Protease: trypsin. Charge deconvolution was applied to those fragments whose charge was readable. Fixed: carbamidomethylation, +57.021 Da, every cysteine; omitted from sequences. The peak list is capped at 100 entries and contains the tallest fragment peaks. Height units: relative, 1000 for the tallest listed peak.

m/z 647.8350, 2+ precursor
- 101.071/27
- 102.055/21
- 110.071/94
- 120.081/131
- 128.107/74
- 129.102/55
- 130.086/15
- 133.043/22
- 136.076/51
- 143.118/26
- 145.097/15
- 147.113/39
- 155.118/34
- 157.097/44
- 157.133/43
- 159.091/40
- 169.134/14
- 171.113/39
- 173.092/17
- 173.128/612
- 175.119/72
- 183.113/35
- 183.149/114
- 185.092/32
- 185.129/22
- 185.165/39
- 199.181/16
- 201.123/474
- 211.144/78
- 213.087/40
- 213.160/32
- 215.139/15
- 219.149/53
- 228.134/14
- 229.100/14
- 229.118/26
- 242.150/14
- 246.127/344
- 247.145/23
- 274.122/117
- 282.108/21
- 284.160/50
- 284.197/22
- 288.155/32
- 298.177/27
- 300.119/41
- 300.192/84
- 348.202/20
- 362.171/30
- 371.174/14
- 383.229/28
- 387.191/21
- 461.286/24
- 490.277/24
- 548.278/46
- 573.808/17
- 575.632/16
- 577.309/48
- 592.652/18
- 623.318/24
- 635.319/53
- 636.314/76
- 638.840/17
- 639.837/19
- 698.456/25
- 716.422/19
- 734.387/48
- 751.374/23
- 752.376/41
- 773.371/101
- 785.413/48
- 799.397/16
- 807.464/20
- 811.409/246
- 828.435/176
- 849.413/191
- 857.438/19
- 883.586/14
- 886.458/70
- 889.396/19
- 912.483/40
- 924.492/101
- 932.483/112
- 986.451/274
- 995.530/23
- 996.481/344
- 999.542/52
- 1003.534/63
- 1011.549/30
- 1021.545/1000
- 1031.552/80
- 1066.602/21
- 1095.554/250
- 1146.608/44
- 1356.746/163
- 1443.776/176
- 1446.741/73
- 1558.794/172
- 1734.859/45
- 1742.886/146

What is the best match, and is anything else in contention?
{"CLPLSFSPFAR": 0.99}

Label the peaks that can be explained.
imm F at 120.08, a1 at 133.04, y1 at 175.12, a2 at 246.13, b2 at 274.12, internal PLS at 298.18, b3 at 371.17, y4 at 490.28, y5 at 577.31, y7 at 811.41, y8 at 924.49, y9-H2O at 1003.53, y9 at 1021.55

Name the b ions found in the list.
b2 and b3.

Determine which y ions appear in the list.
y1, y4, y5, y7, y8 and y9.